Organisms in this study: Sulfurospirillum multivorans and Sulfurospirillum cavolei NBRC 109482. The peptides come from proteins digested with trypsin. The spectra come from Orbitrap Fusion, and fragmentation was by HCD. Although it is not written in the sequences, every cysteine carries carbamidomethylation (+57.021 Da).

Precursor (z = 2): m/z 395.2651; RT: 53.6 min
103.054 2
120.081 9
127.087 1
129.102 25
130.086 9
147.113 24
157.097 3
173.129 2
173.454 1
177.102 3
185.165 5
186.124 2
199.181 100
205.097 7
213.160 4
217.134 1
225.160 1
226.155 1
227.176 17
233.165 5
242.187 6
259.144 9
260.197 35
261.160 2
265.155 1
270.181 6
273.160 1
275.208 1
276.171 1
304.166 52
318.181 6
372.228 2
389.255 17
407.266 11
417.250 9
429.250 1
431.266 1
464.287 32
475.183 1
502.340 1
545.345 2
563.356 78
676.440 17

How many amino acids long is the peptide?
A total of 7 residues.

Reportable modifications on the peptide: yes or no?
None to report.

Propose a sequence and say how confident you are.
LIVGFLK
Estimated probability: 99%

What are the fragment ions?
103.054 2 unknown
120.081 9 imm F
127.087 1 unknown
129.102 25 y1-H2O
130.086 9 y1-NH3
147.113 24 y1
157.097 3 internal-VG
173.129 2 unknown
173.454 1 unknown
177.102 3 internal-GF-CO
185.165 5 internal-IV-CO
186.124 2 unknown
199.181 100 a2
205.097 7 internal-GF
213.160 4 internal-IV
217.134 1 unknown
225.160 1 unknown
226.155 1 unknown
227.176 17 b2
233.165 5 internal-FL-CO
242.187 6 y2-H2O
259.144 9 unknown
260.197 35 y2
261.160 2 internal-FL
265.155 1 unknown
270.181 6 internal-IVG
273.160 1 unknown
275.208 1 unknown
276.171 1 unknown
304.166 52 internal-VGF
318.181 6 internal-GFL
372.228 2 unknown
389.255 17 y3-H2O
407.266 11 y3
417.250 9 internal-IVGF
429.250 1 unknown
431.266 1 unknown
464.287 32 y4
475.183 1 unknown
502.340 1 unknown
545.345 2 unknown
563.356 78 y5
676.440 17 y6